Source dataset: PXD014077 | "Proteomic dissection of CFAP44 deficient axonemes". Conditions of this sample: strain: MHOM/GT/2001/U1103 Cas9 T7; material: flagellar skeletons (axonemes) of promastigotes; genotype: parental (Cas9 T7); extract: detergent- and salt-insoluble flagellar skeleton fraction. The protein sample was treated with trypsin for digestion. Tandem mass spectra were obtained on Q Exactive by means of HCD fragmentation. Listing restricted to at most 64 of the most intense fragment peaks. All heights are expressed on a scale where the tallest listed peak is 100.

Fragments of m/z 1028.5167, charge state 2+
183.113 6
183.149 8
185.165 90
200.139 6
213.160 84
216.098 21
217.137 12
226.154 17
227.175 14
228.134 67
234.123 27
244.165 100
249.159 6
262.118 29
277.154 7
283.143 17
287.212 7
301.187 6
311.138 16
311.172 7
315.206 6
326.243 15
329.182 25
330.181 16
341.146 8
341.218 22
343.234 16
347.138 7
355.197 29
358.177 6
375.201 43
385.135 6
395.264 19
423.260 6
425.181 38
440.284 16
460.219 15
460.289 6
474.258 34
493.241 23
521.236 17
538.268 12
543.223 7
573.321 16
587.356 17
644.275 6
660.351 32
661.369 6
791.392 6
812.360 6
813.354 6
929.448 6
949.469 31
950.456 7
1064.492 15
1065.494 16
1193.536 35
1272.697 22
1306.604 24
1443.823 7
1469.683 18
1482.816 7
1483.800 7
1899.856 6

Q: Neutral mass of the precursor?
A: 2055.019 Da, from (m/z − 1.00728) × 2.

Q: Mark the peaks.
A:
ion	m/z
y2	244.17
a2	185.17
b2	213.16
internal LN	228.13
internal LNF	375.20
internal NFY	425.18
y11	1193.54
y4	474.26
y6	660.35
y9	949.47
internal NF	262.12
y3-H2O	355.20
internal NF-CO	234.12
y12	1306.60
internal ILN	341.22
y13	1469.68
y2-H2O	226.15
b5	587.36
internal FY-CO	283.14
y10 isotope	1065.49
y5	573.32
b4	440.28
internal FY	311.14
y10	1064.49
b3	326.24
internal IL	227.18
internal LNFY	538.27
internal YL	277.15
internal LN-CO	200.14
y7	791.39
internal YL-CO	249.16
b4-NH3	423.26

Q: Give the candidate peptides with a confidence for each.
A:
* VILNFYLEDGTMSVTEPK [0.99]

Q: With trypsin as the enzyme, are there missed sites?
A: No site was missed.

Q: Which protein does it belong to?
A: DM10 domain-containing protein (LMXM_27_0870, E9AYY9), residues 118 to 135.

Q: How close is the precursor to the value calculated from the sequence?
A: Taking 1028.5190 as the calculated m/z, the error equals -2.2 ppm.

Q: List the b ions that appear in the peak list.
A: b2, b3, b4 and b5.